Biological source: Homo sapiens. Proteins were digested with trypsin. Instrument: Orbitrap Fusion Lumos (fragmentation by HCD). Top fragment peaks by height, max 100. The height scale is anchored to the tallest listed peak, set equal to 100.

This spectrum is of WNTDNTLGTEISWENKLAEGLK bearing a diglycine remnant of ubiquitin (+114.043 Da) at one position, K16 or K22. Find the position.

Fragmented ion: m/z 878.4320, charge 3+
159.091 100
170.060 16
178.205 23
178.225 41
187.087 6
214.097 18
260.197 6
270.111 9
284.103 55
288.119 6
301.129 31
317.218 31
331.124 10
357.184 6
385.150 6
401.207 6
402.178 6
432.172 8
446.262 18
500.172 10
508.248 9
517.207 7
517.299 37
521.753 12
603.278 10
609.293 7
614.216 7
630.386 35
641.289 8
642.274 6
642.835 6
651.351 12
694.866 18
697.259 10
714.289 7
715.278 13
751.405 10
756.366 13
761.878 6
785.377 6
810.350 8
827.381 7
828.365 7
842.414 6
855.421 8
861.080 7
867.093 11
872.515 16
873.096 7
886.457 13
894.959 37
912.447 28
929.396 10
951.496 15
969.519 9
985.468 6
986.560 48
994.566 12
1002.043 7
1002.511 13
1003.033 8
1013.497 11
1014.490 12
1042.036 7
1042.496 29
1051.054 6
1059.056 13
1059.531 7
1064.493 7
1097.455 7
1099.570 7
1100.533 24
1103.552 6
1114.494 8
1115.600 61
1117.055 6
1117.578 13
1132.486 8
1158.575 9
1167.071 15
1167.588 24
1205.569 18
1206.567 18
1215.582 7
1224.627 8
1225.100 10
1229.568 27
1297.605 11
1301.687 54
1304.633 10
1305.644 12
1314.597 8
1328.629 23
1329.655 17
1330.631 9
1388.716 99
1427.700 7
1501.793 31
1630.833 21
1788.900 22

Position of the modification: K16. Written out: WNTDNTLGTEISWENK(+114.04)LAEGLK. A modification at K16 accounts for y3 at 317.218, y5 at 517.299 and y6 at 630.386, whereas one at K22 does not.

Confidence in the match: 0.99
Assignments:
260.197 y2
317.218 y3
446.262 y4
517.299 y5
630.386 y6
872.515 y7
986.560 y8
1115.600 y9
1301.687 y10
651.351 y10 2+
1388.716 y11
694.866 y11 2+
1501.793 y12
751.405 y12 2+
1630.833 y13
1788.900 y15
894.959 y15 2+
951.496 y16 2+
1002.043 y17 2+
1059.056 y18 2+
1167.071 y20 2+
301.129 b2
402.178 b3
517.207 b4
1132.486 b10
969.519 y8-NH3
642.835 y10-NH3 2+
886.457 y15-NH3 2+
1158.575 y20-NH3 2+
1215.582 y21-NH3 2+
284.103 b2-NH3
385.150 b3-NH3
500.172 b4-NH3
614.216 b5-NH3
714.289 b6-H2O
715.278 b6-NH3
827.381 b7-H2O
828.365 b7-NH3
1114.494 b10-H2O
1314.597 b12-H2O
270.111 internal-GTE-H2O
288.119 internal-GTE
331.124 internal-NTD
432.172 internal-TDNT
159.091 imm W